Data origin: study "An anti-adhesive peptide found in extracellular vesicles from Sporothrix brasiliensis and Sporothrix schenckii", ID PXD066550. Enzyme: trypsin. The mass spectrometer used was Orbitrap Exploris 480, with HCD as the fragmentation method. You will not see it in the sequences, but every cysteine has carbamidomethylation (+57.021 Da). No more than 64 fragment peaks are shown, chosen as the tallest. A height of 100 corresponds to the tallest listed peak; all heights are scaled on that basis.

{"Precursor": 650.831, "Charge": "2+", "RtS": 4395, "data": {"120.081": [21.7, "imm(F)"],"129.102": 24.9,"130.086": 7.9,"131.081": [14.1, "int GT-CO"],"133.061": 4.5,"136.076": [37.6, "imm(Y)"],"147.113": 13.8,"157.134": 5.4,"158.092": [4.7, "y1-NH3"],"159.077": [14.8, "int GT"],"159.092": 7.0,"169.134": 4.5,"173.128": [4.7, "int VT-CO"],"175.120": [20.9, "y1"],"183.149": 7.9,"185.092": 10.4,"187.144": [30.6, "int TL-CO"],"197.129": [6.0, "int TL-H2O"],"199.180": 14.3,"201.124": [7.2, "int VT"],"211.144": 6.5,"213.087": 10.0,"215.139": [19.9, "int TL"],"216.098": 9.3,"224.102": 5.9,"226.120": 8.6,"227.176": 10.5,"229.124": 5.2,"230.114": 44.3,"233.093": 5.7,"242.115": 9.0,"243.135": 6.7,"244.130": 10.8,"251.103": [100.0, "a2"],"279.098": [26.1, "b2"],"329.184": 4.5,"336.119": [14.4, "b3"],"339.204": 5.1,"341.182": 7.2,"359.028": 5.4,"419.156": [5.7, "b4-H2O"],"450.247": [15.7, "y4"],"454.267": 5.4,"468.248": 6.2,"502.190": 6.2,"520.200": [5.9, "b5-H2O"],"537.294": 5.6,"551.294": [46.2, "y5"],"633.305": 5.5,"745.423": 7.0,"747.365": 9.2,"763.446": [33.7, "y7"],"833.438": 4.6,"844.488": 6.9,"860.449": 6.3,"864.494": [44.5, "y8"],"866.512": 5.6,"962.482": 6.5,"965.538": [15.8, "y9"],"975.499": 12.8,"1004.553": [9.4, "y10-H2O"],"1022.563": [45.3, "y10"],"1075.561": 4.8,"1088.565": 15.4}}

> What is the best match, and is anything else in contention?
1. DYGTTLVTGFAR [99%]

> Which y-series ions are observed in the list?
y1, y4, y5, y7, y8, y9 and y10.

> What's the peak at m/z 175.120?
m/z 175.120 is assigned as y1, that is, the last residue (R), charge 1+.